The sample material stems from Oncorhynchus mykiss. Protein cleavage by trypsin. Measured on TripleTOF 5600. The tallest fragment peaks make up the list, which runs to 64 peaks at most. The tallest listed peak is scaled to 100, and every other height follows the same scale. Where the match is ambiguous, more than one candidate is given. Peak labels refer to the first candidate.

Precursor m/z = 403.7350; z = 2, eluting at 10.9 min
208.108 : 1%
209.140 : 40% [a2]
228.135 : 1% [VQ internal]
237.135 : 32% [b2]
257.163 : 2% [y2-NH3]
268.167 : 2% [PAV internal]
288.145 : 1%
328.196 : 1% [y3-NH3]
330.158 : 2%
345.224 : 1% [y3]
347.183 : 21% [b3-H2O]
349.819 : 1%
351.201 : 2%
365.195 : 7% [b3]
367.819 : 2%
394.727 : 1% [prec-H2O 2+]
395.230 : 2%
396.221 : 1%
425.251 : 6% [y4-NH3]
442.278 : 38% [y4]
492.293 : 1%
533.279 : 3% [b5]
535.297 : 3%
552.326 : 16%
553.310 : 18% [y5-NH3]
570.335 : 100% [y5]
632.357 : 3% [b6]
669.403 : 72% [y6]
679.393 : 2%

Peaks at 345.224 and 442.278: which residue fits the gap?
Peak-to-peak difference 97.054; matches proline (P), residue mass 97.053.

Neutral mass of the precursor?
Evaluating 2 × (m/z − 1.00728) gives 805.455 Da.

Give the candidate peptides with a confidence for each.
HVQPAVR
Probability: 99%

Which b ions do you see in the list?
b2, b3, b5 and b6.

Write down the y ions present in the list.
y3, y4, y5 and y6.

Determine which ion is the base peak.
The peak at m/z 570.335 is y5: the last 5 residues (QPAVR), charge 1+.

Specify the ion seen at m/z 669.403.
You are looking at y6 at m/z 669.403, which corresponds to the last 6 residues (VQPAVR), charge 1+.